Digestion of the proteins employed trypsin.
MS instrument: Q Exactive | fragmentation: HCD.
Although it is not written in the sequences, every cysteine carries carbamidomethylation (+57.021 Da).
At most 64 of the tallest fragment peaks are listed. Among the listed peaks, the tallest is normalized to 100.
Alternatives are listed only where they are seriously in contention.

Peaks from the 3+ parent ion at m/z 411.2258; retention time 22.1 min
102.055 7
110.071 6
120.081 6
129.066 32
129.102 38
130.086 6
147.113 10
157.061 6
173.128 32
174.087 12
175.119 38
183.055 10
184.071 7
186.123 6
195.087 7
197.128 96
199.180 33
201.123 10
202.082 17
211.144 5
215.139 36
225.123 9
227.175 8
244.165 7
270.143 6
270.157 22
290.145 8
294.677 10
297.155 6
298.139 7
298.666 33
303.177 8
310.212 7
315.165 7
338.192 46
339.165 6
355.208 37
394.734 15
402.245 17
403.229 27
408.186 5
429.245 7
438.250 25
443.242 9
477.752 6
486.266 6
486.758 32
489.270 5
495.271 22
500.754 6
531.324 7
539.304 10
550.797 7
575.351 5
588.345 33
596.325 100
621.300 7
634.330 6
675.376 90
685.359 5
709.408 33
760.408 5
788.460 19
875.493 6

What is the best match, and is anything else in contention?
EINSLSGKLDR
P(correct): 99%
Could also be: none

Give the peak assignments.
175.12 (y1); 290.15 (y2); 403.23 (y3); 531.32 (y4); 588.35 (y5); 294.68 (y5 2+); 675.38 (y6); 338.19 (y6 2+); 788.46 (y7); 394.73 (y7 2+); 875.49 (y8); 438.25 (y8 2+); 495.27 (y9 2+); 429.25 (y8-H2O 2+); 486.27 (y9-H2O 2+); 486.76 (y9-NH3 2+); 225.12 (b2-H2O); 339.17 (b3-H2O); 102.06 (a1); 215.14 (a2); 297.16 (internal INS-H2O); 315.17 (internal INS)

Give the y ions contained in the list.
y1, y2, y3, y4, y5, y6, y7, y8 and y9.

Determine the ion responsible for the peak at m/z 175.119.
m/z 175.119 = y1; the last residue (R), charge 1+.

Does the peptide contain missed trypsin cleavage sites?
Total missed: 1 (after K8).